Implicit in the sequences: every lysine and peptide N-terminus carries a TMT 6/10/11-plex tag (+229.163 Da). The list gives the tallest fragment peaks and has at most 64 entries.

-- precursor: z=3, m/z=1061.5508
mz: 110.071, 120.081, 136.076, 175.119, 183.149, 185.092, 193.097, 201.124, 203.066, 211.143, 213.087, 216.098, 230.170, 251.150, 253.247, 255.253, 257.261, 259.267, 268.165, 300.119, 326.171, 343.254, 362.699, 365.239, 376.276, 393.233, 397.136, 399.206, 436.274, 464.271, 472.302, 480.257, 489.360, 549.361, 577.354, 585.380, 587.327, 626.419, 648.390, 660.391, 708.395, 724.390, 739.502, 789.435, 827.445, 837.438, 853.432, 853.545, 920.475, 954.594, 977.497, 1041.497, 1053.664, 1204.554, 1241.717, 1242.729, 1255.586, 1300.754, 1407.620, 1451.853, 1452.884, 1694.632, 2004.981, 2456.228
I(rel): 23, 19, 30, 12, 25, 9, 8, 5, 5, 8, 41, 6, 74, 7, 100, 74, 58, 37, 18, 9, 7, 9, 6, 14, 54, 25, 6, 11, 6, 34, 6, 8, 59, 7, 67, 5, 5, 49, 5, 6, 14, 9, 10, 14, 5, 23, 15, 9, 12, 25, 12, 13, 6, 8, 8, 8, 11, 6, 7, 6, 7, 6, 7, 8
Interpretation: YALMEM[+15.9949]GYDSPDLPIGMVTNLHLK (60%); else YALM[+15.9949]EMGYDSPDLPIGMVTNLHLK (40%)
Observed mass: 3181.631 Da
Peak identities (first sequence): tag ion = 230.170, b3 = 577.354, y2 = 489.360, y1 = 376.276, y3 = 626.419, PD internal = 213.087, b2 = 464.271, Y immonium = 136.076, b1 = 393.233, y6 = 954.594, LP-CO internal = 183.149, b5 = 837.438, H immonium = 110.071, PIG internal = 268.165, a1 = 365.239, b4 = 708.395, b7 = 1041.497, b7-CH4SO = 977.497, b6-CH4SO = 920.475, PIGM internal = 399.206, b9-CH4SO = 1255.586, y4 = 739.502, SP internal = 185.092, y5 = 853.545, DSP internal = 300.119, y9 isotope = 1242.729, y9 = 1241.717, b8 = 1204.554, LP internal = 211.143, PDL internal = 326.171, LH internal = 251.150, a3 = 549.361, y11 = 1451.853, y7 = 1053.664, a2 = 436.274, TN internal = 216.098, DS internal = 203.066, VT internal = 201.124

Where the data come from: The analysed material came from Lathyrus oleraceus subsp. oleraceus. The proteins had been digested by trypsin. The mass spectrometer was Q Exactive.